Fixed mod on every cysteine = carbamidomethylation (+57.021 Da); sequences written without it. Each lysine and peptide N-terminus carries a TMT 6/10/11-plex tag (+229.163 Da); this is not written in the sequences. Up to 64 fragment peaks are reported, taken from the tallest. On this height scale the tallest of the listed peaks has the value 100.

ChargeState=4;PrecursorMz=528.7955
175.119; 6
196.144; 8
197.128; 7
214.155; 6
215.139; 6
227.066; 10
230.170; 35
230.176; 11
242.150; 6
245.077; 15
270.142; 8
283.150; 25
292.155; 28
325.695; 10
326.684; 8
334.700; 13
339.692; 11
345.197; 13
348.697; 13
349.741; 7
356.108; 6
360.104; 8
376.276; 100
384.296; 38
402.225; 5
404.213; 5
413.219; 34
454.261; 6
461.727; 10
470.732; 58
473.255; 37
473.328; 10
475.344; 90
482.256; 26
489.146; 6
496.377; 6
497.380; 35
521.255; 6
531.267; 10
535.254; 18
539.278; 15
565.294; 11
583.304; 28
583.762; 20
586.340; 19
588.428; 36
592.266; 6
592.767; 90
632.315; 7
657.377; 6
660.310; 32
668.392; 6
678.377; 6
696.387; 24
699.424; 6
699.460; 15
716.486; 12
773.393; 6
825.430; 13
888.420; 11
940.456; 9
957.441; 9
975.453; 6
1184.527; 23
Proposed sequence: DHTLEDEDVIQIVK (99%)
PTMs: only the fixed ones; Molecular formula: C87[13C]8H156N20[15N]2O31; Monoisotopic mass: 2111.1516 Da; Precursor mass error: +0.6 ppm; Explained intensity: 70%; Backbone bonds with an ion: 12 of 13; Protein match: Developmentally-regulated GTP-binding protein 1 (DRG1, Q9Y295); Organism: Homo sapiens; Observed mass: 2111.153 Da; Residues whose order the peaks leave open: V9-I10
Fragment matches: int TL-H2O at 197.128; int IQ-CO at 214.155; int TL at 215.139; int ED-H2O at 227.066; intact tag at 230.170; int IQ at 242.150; int ED at 245.077; b3-H2O^2 at 283.150; b3^2 at 292.155; b4-H2O^2 at 339.692; b1 at 345.197; b4^2 at 348.697; int DED at 360.104; y1 at 376.276; b5-H2O^2 at 404.213; b5^2 at 413.219; a2 at 454.261; b6-H2O^2 at 461.727; b6^2 at 470.732; y2 at 475.344; b2 at 482.256; int EDED at 489.146; b7^2 at 535.254; b3-H2O at 565.294; b3 at 583.304; b8-H2O^2 at 583.762; y3 at 588.428; b8^2 at 592.767; a4 at 668.392; b4-H2O at 678.377; b4 at 696.387; y4-NH3 at 699.460; y4 at 716.486; b5 at 825.430; b6 at 940.456; b8 at 1184.527

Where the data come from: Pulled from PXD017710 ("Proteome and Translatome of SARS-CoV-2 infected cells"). The sample is from Homo sapiens. Sample conditions: run type: fraction series; material: cells; fraction: 1. Protein cleavage by trypsin. The mass spectrometer used was Q Exactive HF, with HCD as the fragmentation method.